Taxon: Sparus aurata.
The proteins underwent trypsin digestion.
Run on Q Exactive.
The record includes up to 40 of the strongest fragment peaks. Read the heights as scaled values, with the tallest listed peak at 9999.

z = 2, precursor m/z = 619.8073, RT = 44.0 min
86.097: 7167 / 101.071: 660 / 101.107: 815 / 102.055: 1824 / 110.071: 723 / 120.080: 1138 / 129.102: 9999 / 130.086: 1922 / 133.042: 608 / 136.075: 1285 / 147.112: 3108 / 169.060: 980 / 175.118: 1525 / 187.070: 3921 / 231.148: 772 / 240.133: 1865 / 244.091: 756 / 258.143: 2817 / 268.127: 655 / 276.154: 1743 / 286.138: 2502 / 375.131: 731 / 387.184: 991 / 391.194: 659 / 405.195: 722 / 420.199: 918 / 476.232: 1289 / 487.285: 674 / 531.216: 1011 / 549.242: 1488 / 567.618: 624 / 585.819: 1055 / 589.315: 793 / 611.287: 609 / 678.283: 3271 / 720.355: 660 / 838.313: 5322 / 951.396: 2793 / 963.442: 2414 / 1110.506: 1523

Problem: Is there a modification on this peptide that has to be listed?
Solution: The answer is no.

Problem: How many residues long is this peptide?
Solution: Peptide length = 10 residues.

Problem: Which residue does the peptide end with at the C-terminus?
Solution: K, that is, lysine.

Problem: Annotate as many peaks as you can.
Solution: 147.112 y1, 276.154 y2, 405.195 y3, 476.232 y4, 589.315 y5, 720.355 y6, 1110.506 y9, 391.194 b3, 129.102 y1-H2O, 130.086 y1-NH3, 258.143 y2-H2O, 387.184 y3-H2O, 101.107 a1, 611.287 parent-NH3++, 375.131 internal DQM, 86.097 immonium L/I, 101.071 immonium Q, 102.055 immonium E, 120.080 immonium F

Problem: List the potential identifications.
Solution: KFDQMLAEEK
Confidence in the match: 0.99

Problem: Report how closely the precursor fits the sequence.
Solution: Against the calculated m/z of 619.8079, the error is -1.0 ppm.